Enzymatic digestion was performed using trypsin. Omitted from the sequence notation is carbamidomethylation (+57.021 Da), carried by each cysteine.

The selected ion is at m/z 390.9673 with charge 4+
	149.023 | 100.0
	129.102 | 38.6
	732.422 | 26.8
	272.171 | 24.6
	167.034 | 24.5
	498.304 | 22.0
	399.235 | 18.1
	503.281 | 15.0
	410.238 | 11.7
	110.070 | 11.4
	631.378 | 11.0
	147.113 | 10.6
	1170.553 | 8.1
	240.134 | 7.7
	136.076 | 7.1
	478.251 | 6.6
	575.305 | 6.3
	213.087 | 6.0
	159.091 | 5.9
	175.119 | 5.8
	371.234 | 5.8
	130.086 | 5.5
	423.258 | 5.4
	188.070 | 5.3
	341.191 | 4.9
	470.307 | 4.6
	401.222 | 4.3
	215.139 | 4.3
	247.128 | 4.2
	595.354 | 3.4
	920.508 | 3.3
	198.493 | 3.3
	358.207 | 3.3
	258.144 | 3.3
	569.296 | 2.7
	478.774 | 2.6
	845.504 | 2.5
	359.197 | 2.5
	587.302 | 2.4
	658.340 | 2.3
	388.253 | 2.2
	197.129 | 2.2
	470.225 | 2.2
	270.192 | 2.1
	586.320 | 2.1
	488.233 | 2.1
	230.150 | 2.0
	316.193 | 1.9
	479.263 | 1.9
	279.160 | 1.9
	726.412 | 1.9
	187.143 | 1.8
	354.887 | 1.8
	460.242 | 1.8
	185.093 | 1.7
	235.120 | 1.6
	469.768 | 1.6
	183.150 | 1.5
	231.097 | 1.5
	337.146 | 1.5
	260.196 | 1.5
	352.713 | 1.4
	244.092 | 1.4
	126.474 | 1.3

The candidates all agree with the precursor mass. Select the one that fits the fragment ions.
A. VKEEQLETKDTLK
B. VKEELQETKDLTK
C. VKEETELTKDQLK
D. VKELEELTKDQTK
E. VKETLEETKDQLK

C (VKEETELTKDQLK). Matched b and y ions by option: 2 for A, 1 for B, 10 for C, 2 for D and 8 for E.

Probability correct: 99%
Fragment matches: 129.10 is y1-H2O | 130.09 is y1-NH3 | 147.11 is y1 | 235.12 is b4-NH3^2 | 260.20 is y2 | 316.19 is y5^2 | 358.21 is y6-NH3^2 | 371.23 is y3-NH3 | 388.25 is y3 | 423.26 is y7^2 | 478.77 is y8-H2O^2 | 479.26 is y8-NH3^2 | 488.23 is internal KEET | 503.28 is y4 | 569.30 is b5-H2O | 587.30 is b5 | 631.38 is y5 | 658.34 is y11-H2O^2 | 732.42 is y6 | 845.50 is y7